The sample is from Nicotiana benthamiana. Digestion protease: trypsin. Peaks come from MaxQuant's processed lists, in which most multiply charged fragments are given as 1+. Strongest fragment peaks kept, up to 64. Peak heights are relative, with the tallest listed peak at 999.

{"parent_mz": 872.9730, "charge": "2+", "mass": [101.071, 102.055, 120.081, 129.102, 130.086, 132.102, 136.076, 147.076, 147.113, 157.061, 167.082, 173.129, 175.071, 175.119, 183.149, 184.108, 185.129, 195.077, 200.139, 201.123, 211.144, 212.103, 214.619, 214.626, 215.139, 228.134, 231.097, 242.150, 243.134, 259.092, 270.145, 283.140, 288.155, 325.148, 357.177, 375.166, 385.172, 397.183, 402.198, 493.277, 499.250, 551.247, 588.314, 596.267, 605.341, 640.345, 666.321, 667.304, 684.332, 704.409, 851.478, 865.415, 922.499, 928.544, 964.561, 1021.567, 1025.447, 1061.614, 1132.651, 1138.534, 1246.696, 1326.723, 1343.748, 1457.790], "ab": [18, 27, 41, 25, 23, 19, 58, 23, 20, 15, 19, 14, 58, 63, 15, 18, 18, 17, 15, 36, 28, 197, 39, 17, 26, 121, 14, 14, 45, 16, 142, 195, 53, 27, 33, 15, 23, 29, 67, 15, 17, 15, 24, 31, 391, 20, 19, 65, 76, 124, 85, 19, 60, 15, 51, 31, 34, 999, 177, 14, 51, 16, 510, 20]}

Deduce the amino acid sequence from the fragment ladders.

The precursor has m/z 872.9730 and charge 2+, which gives a neutral mass of 1743.931 Da.

y-ion series, C-terminus onward, starting at 19.018 (water plus a proton):
y1 175.119: +156.101 = R
y 605.341: +430.222 = a stretch of undetermined residues
y 704.409: +99.068 = V
y 851.478: +147.069 = F
y 964.561: +113.083 = L/I
y 1061.614: +97.053 = P
y 1132.651: +71.037 = A
y 1246.696: +114.045 = N
y 1343.748: +97.052 = P
y 1457.790: +114.042 = N
Difference between MH+ and the last y ion: 287.15 = possibly M + R (order not shown)

Start at 1.007 (a proton) and follow the b series from the N-terminus:
b2 175.071: +174.064 = maybe S + S
b3 288.155: +113.084 = L/I
b4 402.198: +114.043 = N
b5 499.250: +97.052 = P
b7 684.332: +185.082 = possibly A + N, or G + Q (order not shown)

Reading, N- to C-terminus: [gap 174.064]LNPNAPLFV[gap 430.222]R (unresolved stretches are given as masses). Mass does not tell L from I, so L stands for either.

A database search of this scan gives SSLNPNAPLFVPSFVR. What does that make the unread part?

174.064 = SS (calculated 174.064)
430.222 = PSFV (calculated 430.222)
The whole peptide comes to 1743.931 Da, against 1743.931 measured.

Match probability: 0.99
Ions assigned:
- 120.081: imm F
- 147.076: a2
- 157.061: b2-H2O
- 173.129: internal SL-CO
- 175.071: b2
- 175.119: y1
- 183.149: internal PL-CO
- 184.108: internal NP-CO
- 200.139: internal LN-CO
- 201.123: internal SL
- 211.144: internal PL
- 212.103: internal NP
- 228.134: internal LN
- 270.145: b3-H2O
- 283.140: internal PNA
- 288.155: b3
- 385.172: b4-NH3
- 397.183: internal NPNA
- 402.198: b4
- 493.277: internal PNAPL
- 499.250: b5
- 588.314: y5-NH3
- 596.267: b6-NH3
- 605.341: y5
- 640.345: internal PNAPLF
- 666.321: b7-H2O
- 667.304: b7-NH3
- 684.332: b7
- 704.409: y6
- 851.478: y7
- 964.561: y8
- 1061.614: y9
- 1132.651: y10
- 1246.696: y11
- 1326.723: y12-NH3
- 1343.748: y12
- 1457.790: y13